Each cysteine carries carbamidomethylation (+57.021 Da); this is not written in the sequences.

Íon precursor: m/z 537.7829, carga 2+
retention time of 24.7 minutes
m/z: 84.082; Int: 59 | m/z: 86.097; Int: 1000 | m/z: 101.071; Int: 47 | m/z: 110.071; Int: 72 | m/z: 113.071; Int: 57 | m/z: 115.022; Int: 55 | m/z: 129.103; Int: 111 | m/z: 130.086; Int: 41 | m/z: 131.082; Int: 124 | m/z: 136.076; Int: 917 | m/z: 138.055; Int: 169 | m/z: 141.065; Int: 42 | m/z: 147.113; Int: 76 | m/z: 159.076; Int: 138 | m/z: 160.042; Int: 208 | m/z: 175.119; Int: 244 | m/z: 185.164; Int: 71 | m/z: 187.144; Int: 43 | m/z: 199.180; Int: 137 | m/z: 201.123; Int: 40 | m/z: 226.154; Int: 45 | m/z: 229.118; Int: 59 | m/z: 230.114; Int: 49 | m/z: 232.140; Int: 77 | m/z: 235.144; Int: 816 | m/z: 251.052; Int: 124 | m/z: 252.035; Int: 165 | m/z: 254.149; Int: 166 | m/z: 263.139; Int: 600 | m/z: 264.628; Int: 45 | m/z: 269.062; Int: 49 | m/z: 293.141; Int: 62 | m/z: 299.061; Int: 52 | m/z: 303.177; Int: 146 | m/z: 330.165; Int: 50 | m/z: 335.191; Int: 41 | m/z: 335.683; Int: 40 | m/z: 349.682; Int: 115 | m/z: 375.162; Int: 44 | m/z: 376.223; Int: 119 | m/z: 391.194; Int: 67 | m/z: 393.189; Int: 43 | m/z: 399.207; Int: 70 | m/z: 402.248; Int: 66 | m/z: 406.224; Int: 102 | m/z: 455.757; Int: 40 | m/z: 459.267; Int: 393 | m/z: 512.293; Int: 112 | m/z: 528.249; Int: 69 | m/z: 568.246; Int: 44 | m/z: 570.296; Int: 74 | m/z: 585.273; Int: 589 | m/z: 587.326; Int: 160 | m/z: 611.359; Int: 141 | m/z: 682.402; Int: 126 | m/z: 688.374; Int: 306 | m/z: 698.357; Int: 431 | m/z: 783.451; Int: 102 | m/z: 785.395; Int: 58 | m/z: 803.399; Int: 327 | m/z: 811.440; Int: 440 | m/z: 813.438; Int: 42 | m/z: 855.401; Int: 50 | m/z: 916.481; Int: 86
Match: GTLDTQGVAGR (99%)
PTMs: none; Molecular formula: C43H75N15O17; Monoisotopic mass: 1073.5465 Da; Matched intensity: 34%; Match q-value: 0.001; Stretches of unproven order: G1-T2
Matched peaks: 86.097 = imm L/I | 101.071 = imm Q | 131.082 = a2 | 141.065 = b2-H2O | 159.076 = b2 | 175.119 = y1 | 232.140 = y2 | 254.149 = b3-H2O | 303.177 = y3 | 330.165 = int(TLD) | 335.683 = y7-H2O++ | 402.248 = y4 | 459.267 = y5 | 570.296 = y6-NH3 | 587.326 = y6 | 688.374 = y7 | 785.395 = y8-H2O | 803.399 = y8 | 916.481 = y9
Likely co-fragmented peptide: YVILGHSER (2+), giving 263.139 = b2 | 376.223 = b3 | 391.194 = y3 | 528.249 = y4 | 585.273 = y5 | 698.357 = y6 | 811.440 = y7

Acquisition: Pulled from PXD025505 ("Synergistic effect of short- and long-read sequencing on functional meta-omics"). Digestion: trypsin. Spectra from Q Exactive HF.